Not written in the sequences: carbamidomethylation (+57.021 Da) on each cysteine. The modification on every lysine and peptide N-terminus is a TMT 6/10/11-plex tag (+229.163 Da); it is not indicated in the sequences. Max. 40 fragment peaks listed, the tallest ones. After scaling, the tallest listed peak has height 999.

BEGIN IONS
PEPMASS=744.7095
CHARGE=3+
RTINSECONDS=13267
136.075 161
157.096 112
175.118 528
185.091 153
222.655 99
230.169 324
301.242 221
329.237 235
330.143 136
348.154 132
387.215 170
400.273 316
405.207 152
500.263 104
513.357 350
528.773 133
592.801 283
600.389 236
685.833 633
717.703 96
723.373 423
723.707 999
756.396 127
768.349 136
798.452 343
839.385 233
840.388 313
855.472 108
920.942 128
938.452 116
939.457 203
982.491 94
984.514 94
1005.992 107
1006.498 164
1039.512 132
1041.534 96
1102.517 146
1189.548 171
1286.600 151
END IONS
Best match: VALSM[Oxidation]DGEGAGPEAEELRR, 99%
Chemical formula: C89[13C]4H155N26[15N]O34S
Explained intensity: 68%
Bond coverage: 11 of 18
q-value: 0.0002
Protein: WW domain-containing protein (CHLRE_06g278234v5, A0A2K3DP80)
Protein positions: 588-606
Organism: Chlamydomonas reinhardtii
Precursor neutral mass: 2231.107 Da
Annotated peaks: 723.707 p-CH4SO³⁺ isotope, 685.833 y13²⁺, 175.118 y1, 723.373 p-CH4SO³⁺, 513.357 b3, 798.452 b6-CH4SO, 230.169 whole tag, 400.273 b2, 592.801 y11²⁺, 600.389 b4, 329.237 b1, 301.242 a1, 387.215 y6²⁺, 528.773 y9²⁺, 1039.512 y9-NH3, 756.396 y6-NH3, 855.472 b7-CH4SO, 500.263 y8²⁺, 222.655 y3²⁺, 1041.534 b9-CH4SO, 982.491 y8-NH3, 984.514 b8-CH4SO

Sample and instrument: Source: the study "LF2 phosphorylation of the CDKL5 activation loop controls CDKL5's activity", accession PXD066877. Material from Chlamydomonas reinhardtii was analysed. Proteins were digested with trypsin. The technique used to fragment the peptides was HCD.